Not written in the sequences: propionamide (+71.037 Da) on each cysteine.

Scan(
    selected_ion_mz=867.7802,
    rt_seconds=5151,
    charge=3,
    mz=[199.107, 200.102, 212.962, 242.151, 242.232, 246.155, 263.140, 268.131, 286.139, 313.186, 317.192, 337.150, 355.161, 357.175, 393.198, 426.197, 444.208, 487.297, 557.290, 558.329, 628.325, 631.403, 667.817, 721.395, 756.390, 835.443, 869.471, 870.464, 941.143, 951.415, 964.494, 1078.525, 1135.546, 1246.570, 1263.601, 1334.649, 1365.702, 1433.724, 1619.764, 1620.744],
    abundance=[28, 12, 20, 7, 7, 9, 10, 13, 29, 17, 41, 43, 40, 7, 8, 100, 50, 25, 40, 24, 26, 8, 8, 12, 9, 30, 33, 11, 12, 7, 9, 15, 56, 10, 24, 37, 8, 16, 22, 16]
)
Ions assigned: b2 (199.107), int(AQ) (200.102), int(QL) (242.151), y2 (246.155), b3-H2O (268.131), b3 (286.139), int(IAQ) (313.186), y3 (317.192), b4-H2O (355.161), int(GEVA) (357.175), b5-H2O (426.197), b5 (444.208), y5 (487.297), b6 (557.290), y6 (558.329), b7 (628.325), y13^2 (667.817), y7 (721.395), b8 (756.390), y8 (835.443), b9 (869.471), y9 (964.494), y10 (1078.525), y11 (1135.546), y12-NH3 (1246.570), y12 (1263.601), y13 (1334.649), y14 (1433.724), y16 (1619.764)
Sequence: [Formyl]-AVSSAIAQLLGEVAQGNENYAGIAAR
Match confidence: 90%
Molecular formula: C111H181N33O39; Monoisotopic mass: 2600.3194 Da; Mass error: -0.3 ppm; Explained intensity: 83%; Bonds covered: 20 of 25; Source protein: Talin 1 (TLN1, A0AAA9RW41); Residues: 1114-1139; Observed mass: 2600.319 Da; Order not shown by the fragments: A1-V2, S4-A5, G11-E12, G22-I23, A25-R26

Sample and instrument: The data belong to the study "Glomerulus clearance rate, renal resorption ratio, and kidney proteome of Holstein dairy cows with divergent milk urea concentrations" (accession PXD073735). The analysed material came from Bos taurus. Sample details: strain: German Holstein; material: kidney cortex and medulla; medium: total mixed ration, 15% crude protein. Protease: trypsin. Measured on Q Exactive HF.